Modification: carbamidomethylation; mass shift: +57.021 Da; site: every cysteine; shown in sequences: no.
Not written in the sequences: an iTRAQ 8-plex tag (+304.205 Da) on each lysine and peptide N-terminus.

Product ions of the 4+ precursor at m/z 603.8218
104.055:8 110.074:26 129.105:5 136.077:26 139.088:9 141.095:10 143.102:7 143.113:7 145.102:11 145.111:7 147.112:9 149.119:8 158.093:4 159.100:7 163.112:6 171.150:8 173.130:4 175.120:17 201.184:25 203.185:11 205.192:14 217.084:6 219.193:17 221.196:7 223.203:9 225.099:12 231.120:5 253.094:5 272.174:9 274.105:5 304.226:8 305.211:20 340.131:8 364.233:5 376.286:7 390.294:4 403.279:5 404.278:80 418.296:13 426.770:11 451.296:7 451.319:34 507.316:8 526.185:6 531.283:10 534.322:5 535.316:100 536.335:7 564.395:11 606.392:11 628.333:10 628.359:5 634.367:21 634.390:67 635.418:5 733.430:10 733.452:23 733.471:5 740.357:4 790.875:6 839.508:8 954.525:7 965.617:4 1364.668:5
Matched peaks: 104.06 -> immonium M | 110.07 -> immonium H | 253.09 -> int. HD | 305.21 -> tag ion | 376.29 -> a1 | 404.28 -> b1 | 451.32 -> y1 | 507.32 -> a2 | 535.32 -> b2 | 564.40 -> y2 | 606.39 -> a3 | 634.39 -> b3 | 733.45 -> b4 | 740.36 -> y11++ | 790.88 -> y12++ | 839.51 -> y5 | 954.53 -> y6 | 1364.67 -> y10
Assignment: VMVVVTDGESHDGSMLK
Match probability: 99%
Mods: only the fixed ones | Chemical formula: C89[13C]14H174N26[15N]2O33S2 | Theoretical neutral mass: 2411.2650 Da | Bonds covered: 11 of 16 | Taxon: Felis catus | Precursor neutral mass: 2411.258 Da | Residues whose order the peaks leave open: G8-H11, G13-M15

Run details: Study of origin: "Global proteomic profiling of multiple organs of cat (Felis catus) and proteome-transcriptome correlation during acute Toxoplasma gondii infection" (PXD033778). The material is from Felis catus. The sample: time: 7 days post-infection. Digest: trypsin. Mass spectrometer: TripleTOF 5600.